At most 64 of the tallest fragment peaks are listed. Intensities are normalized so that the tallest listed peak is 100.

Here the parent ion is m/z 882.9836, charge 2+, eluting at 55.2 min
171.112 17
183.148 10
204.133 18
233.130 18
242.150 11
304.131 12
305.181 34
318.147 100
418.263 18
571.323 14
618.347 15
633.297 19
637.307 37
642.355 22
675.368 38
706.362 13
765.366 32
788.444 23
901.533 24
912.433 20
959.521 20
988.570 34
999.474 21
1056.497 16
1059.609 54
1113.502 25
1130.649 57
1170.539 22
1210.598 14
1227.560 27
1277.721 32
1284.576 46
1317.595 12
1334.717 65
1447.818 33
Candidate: VAM(ox)IGFAASLLGEAITGK (very strong)
PTMs: oxidation on M3
Elemental formula: C79H133N19O24S
Share of listed intensity explained: 61%
Bond coverage: 14 of 17
Neutral mass: 1763.953 Da
Residues the ladder does not order: V1-A2, E13-A14, G17-K18
Identified fragments: b3 = 318.15; y14 = 1334.72; y12 = 1130.65; y11 = 1059.61; y7 = 675.37; y3 = 305.18; y10 = 988.57; y15 = 1447.82; y13 = 1277.72; y9 = 901.53; y8 = 788.44; y4 = 418.26; y2 = 204.13; b2 = 171.11; y6 = 618.35; b6-CH4SO = 571.32; b7 = 706.36
Further peaks fit a co-eluting peptide: FSSC(cam)GGGGGSFGAGGGFGSR, charge 2, m/z 883.37; its peaks: y7 = 637.31; y9 = 765.37; y10 = 912.43; y13 = 1113.50; y16 = 1284.58

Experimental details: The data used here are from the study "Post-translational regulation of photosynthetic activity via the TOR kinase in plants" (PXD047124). Source organism: Nicotiana benthamiana. Conditions of this sample: material: leaf; treatment: biotin labelling; time: 30 min; extract: streptavidin enrichment of biotinylated proteins. For digestion, trypsin was used. The instrument was Q Exactive, and the fragmentation method was HCD.